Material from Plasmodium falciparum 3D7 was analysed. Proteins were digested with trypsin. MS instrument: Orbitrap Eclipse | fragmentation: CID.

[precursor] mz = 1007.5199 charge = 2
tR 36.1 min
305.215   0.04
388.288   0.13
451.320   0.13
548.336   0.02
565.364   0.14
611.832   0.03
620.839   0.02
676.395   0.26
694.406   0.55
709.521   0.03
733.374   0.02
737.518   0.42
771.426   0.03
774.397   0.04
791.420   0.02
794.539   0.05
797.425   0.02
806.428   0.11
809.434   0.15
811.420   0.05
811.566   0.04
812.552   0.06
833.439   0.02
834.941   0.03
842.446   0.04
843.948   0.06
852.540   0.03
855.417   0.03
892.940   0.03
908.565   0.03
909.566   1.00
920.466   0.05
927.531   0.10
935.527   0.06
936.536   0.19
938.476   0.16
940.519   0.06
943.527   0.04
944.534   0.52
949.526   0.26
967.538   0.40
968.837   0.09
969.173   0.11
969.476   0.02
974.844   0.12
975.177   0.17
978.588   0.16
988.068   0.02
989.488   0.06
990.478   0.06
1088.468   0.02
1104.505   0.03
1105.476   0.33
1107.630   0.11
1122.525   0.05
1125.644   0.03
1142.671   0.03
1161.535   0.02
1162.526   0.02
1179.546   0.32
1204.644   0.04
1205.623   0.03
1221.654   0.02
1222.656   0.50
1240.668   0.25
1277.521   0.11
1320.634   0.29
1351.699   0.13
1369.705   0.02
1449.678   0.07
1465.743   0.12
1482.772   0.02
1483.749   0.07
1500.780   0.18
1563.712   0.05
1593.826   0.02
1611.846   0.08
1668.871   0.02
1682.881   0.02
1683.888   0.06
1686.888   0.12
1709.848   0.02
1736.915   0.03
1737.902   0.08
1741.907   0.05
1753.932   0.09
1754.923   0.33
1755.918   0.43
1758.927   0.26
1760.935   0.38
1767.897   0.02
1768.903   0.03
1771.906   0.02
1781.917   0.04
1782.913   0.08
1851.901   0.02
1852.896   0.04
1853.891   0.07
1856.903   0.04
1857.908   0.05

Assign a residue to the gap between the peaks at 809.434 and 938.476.
The separation is 129.042, consistent with glutamate (E) at residue mass 129.043.

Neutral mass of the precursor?
M = (m/z − 1.00728) × 2 = 2013.025 Da.

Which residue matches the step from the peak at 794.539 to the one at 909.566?
The two peaks differ by 115.027; this matches aspartate (D), residue mass 115.027.

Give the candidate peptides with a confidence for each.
{"[+304.2071]-K[+304.2071]GDS[+79.9663]EDENK[+304.2071]": "very high, 99%"}

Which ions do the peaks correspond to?
y1 = 451.320, y2 = 565.364, y3 = 694.406, y4 = 809.434, y5 = 938.476, y6 = 1105.476, y8 = 1277.521, b1 = 737.518, b2 = 794.539, b3 = 909.566, b6 = 1320.634, b7 = 1449.678, b8 = 1563.712, y2-17 = 548.336, y3-18 = 676.395, y4-18 = 791.420, y5-18 = 920.466, y7-98 = 1122.525, y8-98 = 1179.546, b4-98 = 978.588, b5-98 = 1107.630, b6-98 = 1222.656, b6-98^2 = 611.832, b7-98 = 1351.699, b8-98 = 1465.743, b8-98^2 = 733.374, a1 = 709.521, whole tag = 305.215

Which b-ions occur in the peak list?
b1, b2, b3, b6, b7 and b8.